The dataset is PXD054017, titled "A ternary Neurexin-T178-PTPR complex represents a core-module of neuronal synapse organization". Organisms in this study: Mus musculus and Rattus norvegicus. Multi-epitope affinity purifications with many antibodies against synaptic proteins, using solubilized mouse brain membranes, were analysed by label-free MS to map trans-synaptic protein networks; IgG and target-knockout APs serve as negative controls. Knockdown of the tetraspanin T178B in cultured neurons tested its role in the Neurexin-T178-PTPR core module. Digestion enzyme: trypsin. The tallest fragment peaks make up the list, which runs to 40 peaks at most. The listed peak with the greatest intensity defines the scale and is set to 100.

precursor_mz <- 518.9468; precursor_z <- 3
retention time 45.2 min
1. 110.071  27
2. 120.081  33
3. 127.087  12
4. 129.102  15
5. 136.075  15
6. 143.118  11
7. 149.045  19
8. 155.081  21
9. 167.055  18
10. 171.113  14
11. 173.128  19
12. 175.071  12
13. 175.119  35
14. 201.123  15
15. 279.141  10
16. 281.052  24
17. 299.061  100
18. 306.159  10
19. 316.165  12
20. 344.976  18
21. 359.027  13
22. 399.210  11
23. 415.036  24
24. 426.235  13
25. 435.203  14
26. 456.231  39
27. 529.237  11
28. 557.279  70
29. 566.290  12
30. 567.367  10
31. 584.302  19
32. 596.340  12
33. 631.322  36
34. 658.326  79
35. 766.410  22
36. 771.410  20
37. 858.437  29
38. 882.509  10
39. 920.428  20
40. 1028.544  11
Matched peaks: [(175.119, "y1"), (399.210, "y3"), (456.231, "y4"), (557.279, "y5"), (279.141, "y5 2+"), (658.326, "y6"), (771.410, "y7"), (858.437, "y8"), (1028.544, "y10"), (584.302, "b7"), (566.290, "b7-H2O"), (766.410, "b9-H2O"), (171.113, "a2"), (127.087, "int. PG-CO"), (155.081, "int. PG"), (173.128, "int. IS-CO"), (201.123, "int. IS"), (426.235, "int. PGSAL"), (110.071, "imm(H)")]
Assignment: TPGSALGISLTTGSHR
Confidence: near certain, 99%
Lower-ranked matches: n/a
Chemical formula: C65H111N21O23 | Theoretical neutral mass: 1553.8162 Da | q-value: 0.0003 | Measured neutral mass: 1553.819 Da